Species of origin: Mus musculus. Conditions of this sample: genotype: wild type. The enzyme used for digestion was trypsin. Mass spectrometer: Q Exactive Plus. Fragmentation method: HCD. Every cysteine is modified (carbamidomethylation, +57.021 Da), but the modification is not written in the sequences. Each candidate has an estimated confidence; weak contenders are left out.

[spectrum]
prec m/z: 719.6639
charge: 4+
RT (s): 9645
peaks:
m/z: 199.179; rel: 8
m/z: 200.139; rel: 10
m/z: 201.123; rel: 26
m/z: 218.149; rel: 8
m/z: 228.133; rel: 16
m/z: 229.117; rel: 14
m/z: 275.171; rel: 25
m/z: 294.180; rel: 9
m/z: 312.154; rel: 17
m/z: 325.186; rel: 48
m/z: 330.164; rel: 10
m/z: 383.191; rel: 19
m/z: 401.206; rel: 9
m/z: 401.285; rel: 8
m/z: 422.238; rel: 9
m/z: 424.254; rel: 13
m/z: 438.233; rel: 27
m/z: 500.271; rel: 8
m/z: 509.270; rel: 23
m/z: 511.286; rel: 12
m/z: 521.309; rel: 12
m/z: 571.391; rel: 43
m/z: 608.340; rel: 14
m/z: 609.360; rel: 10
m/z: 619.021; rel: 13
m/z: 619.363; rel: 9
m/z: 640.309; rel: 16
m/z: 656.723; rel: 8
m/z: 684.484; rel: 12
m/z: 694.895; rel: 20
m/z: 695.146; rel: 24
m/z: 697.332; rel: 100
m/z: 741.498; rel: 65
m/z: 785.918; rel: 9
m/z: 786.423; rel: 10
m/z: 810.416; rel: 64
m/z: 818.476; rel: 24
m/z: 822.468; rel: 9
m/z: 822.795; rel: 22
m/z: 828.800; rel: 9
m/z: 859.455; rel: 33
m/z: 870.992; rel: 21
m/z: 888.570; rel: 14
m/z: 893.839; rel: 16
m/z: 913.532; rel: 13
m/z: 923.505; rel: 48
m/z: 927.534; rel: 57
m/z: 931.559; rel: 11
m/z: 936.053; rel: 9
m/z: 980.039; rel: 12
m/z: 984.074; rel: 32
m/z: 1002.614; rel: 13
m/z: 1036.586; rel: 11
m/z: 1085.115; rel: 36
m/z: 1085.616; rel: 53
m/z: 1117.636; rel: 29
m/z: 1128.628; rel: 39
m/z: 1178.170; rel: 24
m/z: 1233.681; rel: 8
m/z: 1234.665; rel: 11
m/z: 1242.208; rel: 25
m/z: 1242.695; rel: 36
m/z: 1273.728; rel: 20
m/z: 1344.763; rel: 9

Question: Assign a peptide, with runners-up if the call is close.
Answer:
1. VPPVQVSPLIKFGRYSALIIGMAYGAK 99%

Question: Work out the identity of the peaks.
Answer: 218.149: y2, 275.171: y3, 438.233: y4, 509.270: y5, 640.309: y6, 697.332: y7, 810.416: y8, 923.505: y9, 1036.586: y10, 785.918: y15^2+, 859.455: y16^2+, 980.039: y18^2+, 1085.115: y20^2+, 1128.628: y21^2+, 1178.170: y22^2+, 1242.208: y23^2+, 893.839: y25^3+, 694.895: y26^4+, 294.180: b3, 521.309: b5, 200.139: y2-H2O, 201.123: y2-NH3, 1233.681: y23-NH3^2+, 228.133: VQ internal, 325.186: PVQ internal, 422.238: PPVQ internal, 424.254: PVQV internal, 511.286: PVQVS internal, 608.340: PPVQVS internal, 695.146: y26^4+ isotope, 786.423: y15^2+ isotope, 1085.616: y20^2+ isotope